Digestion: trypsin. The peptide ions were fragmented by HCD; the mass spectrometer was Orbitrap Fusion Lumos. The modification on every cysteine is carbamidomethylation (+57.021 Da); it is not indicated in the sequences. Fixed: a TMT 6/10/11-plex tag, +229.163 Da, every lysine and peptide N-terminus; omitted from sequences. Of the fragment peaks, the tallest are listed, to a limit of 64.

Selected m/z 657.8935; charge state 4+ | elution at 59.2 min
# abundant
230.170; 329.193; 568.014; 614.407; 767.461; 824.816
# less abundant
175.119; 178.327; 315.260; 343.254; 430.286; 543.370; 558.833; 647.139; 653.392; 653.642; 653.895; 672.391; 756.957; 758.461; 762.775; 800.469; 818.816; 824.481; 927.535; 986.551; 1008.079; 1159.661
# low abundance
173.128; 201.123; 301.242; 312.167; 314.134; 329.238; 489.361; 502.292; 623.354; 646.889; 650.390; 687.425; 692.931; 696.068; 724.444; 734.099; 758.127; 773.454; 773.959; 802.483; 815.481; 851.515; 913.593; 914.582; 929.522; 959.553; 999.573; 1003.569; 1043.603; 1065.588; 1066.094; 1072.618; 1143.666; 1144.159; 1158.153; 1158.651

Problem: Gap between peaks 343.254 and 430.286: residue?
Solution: The gap comes to 87.032. The residue that fits is serine (S), residue mass 87.032.

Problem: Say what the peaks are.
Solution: 175.119 is y(1), 329.193 is y(3), 1003.569 is y(7), 502.292 is y(7)^2, 558.833 is y(8)^2, 623.354 is y(9)^2, 851.515 is y(11)^2, 568.014 is y(11)^3, 959.553 is y(13)^2, 1008.079 is y(14)^2, 672.391 is y(14)^3, 1043.603 is y(15)^2, 696.068 is y(15)^3, 1143.666 is y(17)^2, 762.775 is y(17)^3, 343.254 is b(1), 430.286 is b(2), 543.370 is b(3), 614.407 is b(4), 927.535 is b(7), 756.957 is b(10)^2, 724.444 is b(14)^3, 767.461 is b(15)^3, 818.816 is b(17)^3, 312.167 is y(3)-NH3, 986.551 is y(7)-NH3, 999.573 is y(14)-NH3^2, 315.260 is a(1), 653.392 is p-H2O^4, 653.642 is p-NH3^4, 173.128 is int. SL-CO, 201.123 is int. SL, 314.134 is int. PTD, 687.425 is int. KELS, 230.170 is whole tag, 653.895 is p-NH3^4 M+1, 1144.159 is y(17)^2 M+1

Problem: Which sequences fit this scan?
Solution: ISLAPTDVKELSTKEPGR
Posterior probability: 99%

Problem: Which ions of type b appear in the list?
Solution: b1, b2, b3, b4, b7, b10, b14, b15 and b17.

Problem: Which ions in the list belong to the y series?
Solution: y1, y3, y7, y8, y9, y11, y13, y14, y15 and y17.

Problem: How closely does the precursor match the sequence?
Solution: The error is -0.7 ppm relative to the theoretical m/z of 657.8939.